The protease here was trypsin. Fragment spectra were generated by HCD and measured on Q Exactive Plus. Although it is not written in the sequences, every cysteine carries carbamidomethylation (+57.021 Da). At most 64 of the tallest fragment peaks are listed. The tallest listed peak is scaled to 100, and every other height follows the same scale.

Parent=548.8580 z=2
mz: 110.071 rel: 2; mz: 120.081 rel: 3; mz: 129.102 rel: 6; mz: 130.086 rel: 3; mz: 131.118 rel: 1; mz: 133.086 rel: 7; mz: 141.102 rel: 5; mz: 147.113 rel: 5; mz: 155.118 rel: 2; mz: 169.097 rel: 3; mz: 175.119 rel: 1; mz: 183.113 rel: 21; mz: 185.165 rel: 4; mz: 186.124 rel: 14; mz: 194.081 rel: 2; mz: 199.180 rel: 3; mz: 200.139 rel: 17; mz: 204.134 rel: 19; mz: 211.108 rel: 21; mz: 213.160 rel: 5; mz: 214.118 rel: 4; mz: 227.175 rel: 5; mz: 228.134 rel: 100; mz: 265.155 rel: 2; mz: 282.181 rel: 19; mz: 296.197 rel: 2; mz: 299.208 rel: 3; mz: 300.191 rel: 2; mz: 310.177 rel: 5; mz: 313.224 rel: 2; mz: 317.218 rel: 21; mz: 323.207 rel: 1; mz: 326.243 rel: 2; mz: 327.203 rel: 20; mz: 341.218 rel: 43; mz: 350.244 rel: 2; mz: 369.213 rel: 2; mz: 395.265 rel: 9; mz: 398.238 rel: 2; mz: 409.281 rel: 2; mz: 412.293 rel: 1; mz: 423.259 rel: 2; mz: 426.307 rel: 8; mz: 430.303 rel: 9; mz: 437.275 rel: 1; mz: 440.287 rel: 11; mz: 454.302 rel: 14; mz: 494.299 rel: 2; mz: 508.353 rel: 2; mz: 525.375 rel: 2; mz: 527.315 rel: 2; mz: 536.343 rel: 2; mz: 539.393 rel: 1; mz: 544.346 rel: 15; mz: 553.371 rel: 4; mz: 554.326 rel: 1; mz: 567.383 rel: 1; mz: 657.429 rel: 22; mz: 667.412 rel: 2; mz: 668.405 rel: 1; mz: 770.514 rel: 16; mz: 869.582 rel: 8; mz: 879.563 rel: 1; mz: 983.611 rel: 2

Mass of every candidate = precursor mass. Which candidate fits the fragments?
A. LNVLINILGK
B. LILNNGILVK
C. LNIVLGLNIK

A fits best. Matched b and y ions: 13 for A, 4 for B and 9 for C.

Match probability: 99%
Peak labels: 129.10 = y1-H2O+, 130.09 = y1-NH3+, 147.11 = y1+, 185.17 = internal VL-CO, 186.12 = y2-H2O+, 199.18 = internal LI-CO, 200.14 = a2+, 204.13 = y2+, 211.11 = b2-NH3+, 213.16 = internal VL, 214.12 = internal NV, 227.18 = internal LI, 228.13 = b2+, 299.21 = a3+, 300.19 = y3-NH3+, 310.18 = b3-NH3+, 317.22 = y3+, 326.24 = internal VLI, 327.20 = b3+, 341.22 = internal LIN, 398.24 = internal NILG, 412.29 = y4-H2O+, 423.26 = b4-NH3+, 430.30 = y4+, 440.29 = b4+, 454.30 = internal LINI, 525.38 = a5+, 527.32 = y5-NH3+, 536.34 = b5-NH3+, 544.35 = y5+, 553.37 = b5+, 657.43 = y6+, 667.41 = b6+, 770.51 = y7+, 869.58 = y8+